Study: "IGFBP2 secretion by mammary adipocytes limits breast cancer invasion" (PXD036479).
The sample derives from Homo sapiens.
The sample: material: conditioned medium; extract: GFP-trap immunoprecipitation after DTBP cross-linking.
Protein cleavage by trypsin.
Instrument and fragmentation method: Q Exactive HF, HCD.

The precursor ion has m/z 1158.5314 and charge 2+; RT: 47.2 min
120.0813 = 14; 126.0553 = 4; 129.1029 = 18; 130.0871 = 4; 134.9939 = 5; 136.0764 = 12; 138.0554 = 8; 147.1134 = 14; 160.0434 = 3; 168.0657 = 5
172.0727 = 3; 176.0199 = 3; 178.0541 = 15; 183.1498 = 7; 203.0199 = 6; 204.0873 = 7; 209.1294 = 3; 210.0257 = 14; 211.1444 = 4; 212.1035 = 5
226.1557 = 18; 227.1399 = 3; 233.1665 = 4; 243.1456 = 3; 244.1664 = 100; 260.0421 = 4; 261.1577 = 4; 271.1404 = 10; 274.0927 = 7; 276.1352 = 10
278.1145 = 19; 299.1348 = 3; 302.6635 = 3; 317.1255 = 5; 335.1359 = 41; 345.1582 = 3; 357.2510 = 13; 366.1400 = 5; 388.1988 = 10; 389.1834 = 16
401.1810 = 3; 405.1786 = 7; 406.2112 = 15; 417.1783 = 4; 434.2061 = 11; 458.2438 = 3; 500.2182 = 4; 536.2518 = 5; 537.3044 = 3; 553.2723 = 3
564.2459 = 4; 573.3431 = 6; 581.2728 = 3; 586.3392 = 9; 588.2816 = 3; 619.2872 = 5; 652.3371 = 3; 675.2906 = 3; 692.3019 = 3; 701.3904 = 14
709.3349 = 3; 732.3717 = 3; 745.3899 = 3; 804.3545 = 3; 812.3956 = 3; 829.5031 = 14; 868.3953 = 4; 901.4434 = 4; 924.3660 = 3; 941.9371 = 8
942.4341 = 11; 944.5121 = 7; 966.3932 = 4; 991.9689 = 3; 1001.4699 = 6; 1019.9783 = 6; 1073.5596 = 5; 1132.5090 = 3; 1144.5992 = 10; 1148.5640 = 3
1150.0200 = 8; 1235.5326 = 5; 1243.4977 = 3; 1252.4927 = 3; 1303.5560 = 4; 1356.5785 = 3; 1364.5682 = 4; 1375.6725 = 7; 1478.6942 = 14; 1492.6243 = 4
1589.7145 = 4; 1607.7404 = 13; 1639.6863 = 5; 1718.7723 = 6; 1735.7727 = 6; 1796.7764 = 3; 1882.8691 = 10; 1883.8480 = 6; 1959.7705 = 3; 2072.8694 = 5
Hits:
#1 YNGVFQECCQAEDKGACLLPK, probability 0.98
Chemical formula: C99H154N26O32S3
Share of listed intensity explained: 68%
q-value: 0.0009
Protein: Albumin (ALB, P02769)
Location: 184-204
Stretches of unproven order: Y1-N2, C9-Q10, G15-A16, C17-L18
Fragment matches: 244.1664: y2 | 335.1359: b3 | 278.1145: b2 | 226.1557: y2-H2O | 129.1029: y1-H2O | 406.2112: a4 | 120.0813: imm. F | 829.5031: y8 | 1478.6942: y14 | 701.3904: y7 | 147.1134: y1 | 1607.7404: y15 | 357.2510: y3 | 136.0764: imm. Y | 434.2061: b4 | 942.4341: y17^2 isotope | 1882.8691: y17 | 1144.5992: y11 | 276.1352: internal FQ | 271.1404: internal NGV | 941.9371: y17^2 | 1150.0200: precursor-NH3^2 | 1375.6725: y13 | 183.1498: internal LP-CO | 944.5121: y9 | 405.1786: internal FQE | 1019.9783: y19^2 | 573.3431: y5 | 1718.7723: y16-NH3 | 1735.7727: y16 | 1073.5596: y10 | 317.1255: b3-H2O | 2072.8694: b19 | 1589.7145: y15-H2O | 130.0871: y1-NH3 | 211.1444: internal LP | 868.3953: y16^2 | 417.1783: b4-NH3 | 564.2459: b5-NH3 | 709.3349: b6 | 345.1582: internal GACL | 804.3545: y15^2 | 692.3019: b6-NH3 | 1959.7705: b18 | 172.0727: internal NG | 1243.4977: b11 | 924.3660: b8-NH3 | 581.2728: b5 | 227.1399: y2-NH3